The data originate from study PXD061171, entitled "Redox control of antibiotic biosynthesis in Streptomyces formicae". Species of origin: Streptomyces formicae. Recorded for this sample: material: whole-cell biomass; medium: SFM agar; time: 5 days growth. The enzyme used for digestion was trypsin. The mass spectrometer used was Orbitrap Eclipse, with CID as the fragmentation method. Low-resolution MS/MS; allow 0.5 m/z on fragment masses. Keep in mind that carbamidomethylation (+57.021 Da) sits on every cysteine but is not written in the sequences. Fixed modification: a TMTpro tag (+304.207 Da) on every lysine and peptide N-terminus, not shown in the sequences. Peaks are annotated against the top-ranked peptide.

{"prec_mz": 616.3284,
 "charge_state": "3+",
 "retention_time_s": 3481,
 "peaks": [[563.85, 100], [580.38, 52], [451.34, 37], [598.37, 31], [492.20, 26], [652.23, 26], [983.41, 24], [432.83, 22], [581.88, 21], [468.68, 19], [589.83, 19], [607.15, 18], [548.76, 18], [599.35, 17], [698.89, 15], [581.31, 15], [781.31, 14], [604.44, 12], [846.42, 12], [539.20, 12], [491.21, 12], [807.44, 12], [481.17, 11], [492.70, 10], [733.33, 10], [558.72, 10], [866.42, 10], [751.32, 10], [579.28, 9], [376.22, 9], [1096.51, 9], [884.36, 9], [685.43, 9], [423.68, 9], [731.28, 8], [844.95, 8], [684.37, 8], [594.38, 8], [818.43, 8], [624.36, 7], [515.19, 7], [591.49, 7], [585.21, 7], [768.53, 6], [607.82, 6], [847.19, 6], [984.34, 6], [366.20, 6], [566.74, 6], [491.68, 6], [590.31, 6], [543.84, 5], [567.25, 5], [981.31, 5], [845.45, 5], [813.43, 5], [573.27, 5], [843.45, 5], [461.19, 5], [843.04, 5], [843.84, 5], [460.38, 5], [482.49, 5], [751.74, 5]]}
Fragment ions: 376.22: y4++ | 432.83: y5++ | 451.34: y1+ | 482.49: y6++ | 492.20: b6++ | 548.76: b7++ | 563.85: y7++ | 579.28: y2+ | 698.89: b10++ | 733.33: y4-H2O+ | 751.32: y4+ | 866.42: b5-H2O+ | 884.36: b5+ | 983.41: b6+ | 984.34: b6+ isotope | 1096.51: b7+
Putative IDs:
- DGDEYVLN(+0.98)GQK, 85%
- DGDEYVLNGQ(+0.98)K, 10%
Too few site-determining ions to place the modification firmly.
Mods: deamidation on N8
Formula: C68[13C]14H129N15[15N]4O28
Bonds covered: 6 of 10
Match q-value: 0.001